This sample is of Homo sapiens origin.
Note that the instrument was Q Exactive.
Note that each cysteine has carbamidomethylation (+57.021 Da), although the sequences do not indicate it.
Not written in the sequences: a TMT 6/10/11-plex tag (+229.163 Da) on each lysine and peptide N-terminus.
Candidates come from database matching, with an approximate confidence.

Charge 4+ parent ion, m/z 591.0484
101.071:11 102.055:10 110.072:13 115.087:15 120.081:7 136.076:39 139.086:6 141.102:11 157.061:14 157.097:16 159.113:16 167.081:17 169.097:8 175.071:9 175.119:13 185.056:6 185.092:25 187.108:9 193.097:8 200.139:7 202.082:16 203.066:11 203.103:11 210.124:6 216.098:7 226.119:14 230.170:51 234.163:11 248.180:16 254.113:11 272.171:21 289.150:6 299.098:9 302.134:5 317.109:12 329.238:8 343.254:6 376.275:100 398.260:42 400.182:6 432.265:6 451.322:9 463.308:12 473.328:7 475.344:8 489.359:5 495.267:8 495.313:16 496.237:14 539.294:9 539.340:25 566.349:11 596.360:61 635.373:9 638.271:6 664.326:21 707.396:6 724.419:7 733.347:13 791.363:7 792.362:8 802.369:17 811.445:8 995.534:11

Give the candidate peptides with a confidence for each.
VS[Phospho]PASSVDSNIPSSQGYK 99%

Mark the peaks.
101.07: imm(Q), 136.08: imm(Y), 141.10: PA-CO internal, 157.06: SS-H2O internal, 157.10: PS-CO internal, 159.11: SV-CO internal, 167.08: PS-H2O internal, 169.10: PA internal, 175.07: SS internal, 185.06: DS-H2O internal, 185.09: PS internal, 187.11: SV internal, 202.08: SN internal, 203.07: DS internal, 216.10: SQ internal, 230.17: tag ion, 299.10: DSN-H2O internal, 302.13: SVD internal, 317.11: DSN internal, 329.24: b1, 376.28: y1, 398.26: b2-H3PO4, 400.18: PSSQ internal, 495.31: b3-H3PO4, 496.24: b2, 539.34: y2, 566.35: b4-H3PO4, 596.36: y3, 664.33: b4, 707.40: y4-NH3, 724.42: y4, 733.35: b5-H2O, 811.45: y5, 995.53: y7

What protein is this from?
AF4/FMR2 family member 4 (AFF4, Q9UHB7), residues 486 to 503.